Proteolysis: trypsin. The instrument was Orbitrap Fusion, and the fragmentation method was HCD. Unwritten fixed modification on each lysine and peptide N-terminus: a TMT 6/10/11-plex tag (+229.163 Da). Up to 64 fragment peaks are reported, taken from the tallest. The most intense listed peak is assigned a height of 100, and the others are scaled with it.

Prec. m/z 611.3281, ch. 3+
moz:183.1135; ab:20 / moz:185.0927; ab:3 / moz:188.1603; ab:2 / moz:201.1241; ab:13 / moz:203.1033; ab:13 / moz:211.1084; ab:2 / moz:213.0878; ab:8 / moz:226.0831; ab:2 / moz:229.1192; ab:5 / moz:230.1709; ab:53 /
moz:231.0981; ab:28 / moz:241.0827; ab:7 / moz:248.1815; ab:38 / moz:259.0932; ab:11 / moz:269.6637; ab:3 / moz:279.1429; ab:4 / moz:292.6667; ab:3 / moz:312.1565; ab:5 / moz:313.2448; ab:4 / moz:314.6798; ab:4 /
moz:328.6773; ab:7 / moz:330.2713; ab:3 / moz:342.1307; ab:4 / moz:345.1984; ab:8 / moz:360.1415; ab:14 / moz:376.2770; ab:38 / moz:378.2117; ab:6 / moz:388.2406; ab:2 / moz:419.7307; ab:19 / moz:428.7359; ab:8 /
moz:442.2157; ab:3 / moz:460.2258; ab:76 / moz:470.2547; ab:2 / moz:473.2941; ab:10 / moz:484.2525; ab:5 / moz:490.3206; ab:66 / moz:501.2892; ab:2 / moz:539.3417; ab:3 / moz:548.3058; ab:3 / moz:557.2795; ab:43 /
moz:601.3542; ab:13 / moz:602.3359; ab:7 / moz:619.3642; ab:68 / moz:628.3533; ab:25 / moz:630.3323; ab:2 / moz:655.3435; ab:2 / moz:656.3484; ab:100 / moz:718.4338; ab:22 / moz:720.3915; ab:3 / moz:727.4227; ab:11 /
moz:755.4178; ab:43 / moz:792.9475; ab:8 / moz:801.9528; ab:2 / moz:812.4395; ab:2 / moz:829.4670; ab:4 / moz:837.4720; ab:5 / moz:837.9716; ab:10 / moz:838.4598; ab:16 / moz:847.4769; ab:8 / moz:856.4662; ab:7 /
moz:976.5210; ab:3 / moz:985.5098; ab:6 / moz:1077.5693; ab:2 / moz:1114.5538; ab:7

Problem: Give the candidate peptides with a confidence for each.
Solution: {"DDPVVTEEVENK": "99%"}

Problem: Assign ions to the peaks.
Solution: 183.1135 VT-H2O internal; 185.0927 DP-CO internal; 201.1241 VT internal; 203.1033 TE-CO internal; 211.1084 EV-H2O internal; 213.0878 DP internal; 229.1192 EV internal; 230.1709 tag ion; 231.0981 TE internal; 241.0827 EE-H2O internal; 259.0932 EE internal; 312.1565 DPV internal; 342.1307 TEE-H2O internal; 345.1984 b1; 360.1415 TEE internal; 376.2770 y1; 442.2157 b2-H2O; 460.2258 b2; 473.2941 y2-NH3; 490.3206 y2; 557.2795 b3; 601.3542 y3-H2O; 602.3359 y3-NH3; 619.3642 y3; 628.3533 a4; 656.3484 b4; 718.4338 y4; 727.4227 a5; 755.4178 b5; 829.4670 y5-H2O; 838.4598 b6-H2O; 847.4769 y5; 856.4662 b6; 976.5210 y6; 985.5098 b7; 1077.5693 y7; 1114.5538 b8

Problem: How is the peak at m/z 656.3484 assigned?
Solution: The peak at m/z 656.3484 is assigned to b4, which represents the first 4 residues (DDPV), charge 1+.